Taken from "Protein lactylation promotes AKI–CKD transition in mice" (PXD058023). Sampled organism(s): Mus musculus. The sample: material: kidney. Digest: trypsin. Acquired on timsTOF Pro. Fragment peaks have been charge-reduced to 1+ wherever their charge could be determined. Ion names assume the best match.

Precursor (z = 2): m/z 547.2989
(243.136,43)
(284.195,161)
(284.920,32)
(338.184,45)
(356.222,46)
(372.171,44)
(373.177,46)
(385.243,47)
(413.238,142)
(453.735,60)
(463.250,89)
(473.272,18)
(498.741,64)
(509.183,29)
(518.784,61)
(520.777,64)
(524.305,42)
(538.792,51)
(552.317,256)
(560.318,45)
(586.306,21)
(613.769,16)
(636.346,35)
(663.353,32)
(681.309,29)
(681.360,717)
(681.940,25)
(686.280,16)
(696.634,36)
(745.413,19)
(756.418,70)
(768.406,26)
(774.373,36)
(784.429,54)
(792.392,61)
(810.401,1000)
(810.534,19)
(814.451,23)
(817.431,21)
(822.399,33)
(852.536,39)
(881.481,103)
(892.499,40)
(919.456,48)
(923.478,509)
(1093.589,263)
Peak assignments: 338.18 -> y2 | 552.32 -> y3 | 681.36 -> y4 | 810.40 -> y5 | 923.48 -> y6 | 518.78 -> y7^2 | 284.20 -> b3 | 413.24 -> b4 | 756.42 -> b6 | 663.35 -> y4-18 | 792.39 -> y5-18 | 453.74 -> y6-17^2 | 385.24 -> a4 | 538.79 -> precursor-17^2 | 1093.59 -> precursor | 243.14 -> internal-LE | 586.31 -> internal-LEEK(hib)
Possible identities: {"GLLEEK(hib)YR": 0.90}
Modifications: hydroxyisobutyrylation on K6
Calculated monoisotopic mass: 1092.5815 Da
Matched intensity: 76%
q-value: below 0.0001
Species: Mus musculus
Order taken from the database: Y7-R8